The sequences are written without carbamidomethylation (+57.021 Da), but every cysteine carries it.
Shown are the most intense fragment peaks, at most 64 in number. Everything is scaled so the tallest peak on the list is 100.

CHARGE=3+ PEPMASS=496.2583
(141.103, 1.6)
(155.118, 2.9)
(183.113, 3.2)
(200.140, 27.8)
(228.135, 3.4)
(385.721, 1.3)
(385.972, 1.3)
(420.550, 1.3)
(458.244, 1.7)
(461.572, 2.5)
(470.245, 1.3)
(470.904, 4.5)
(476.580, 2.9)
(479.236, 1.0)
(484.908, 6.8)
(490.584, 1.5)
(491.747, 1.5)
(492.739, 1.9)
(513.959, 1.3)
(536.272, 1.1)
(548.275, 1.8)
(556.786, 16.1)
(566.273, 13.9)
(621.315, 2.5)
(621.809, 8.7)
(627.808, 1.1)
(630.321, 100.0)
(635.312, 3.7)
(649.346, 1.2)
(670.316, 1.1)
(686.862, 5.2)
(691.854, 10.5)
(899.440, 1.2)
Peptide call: NIFGRYSSQRMK (confidence 0.90)
Modified residues: none
Elemental formula: C64H103N21O18S
Mass error: +1.3 ppm
Bonds covered: 5 of 11
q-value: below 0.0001
Neutral mass: 1485.753 Da
Peak identities:
649.346  y5+
899.440  y7+
556.786  y9++
630.321  y10++
420.550  y10+++
686.862  y11++
458.244  y11+++
228.135  b2+
548.275  y9-NH3++
621.315  y10-H2O++
621.809  y10-NH3++
200.140  a2+
490.584  precursor-NH3+++

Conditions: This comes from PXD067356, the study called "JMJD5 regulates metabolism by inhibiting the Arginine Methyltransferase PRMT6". The study covers Homo sapiens and Mus musculus. Conditions of this sample: genotype: JMJD5 wild type. Proteins were cut into peptides with trypsin. Instrument and fragmentation method: Orbitrap Fusion Lumos, HCD.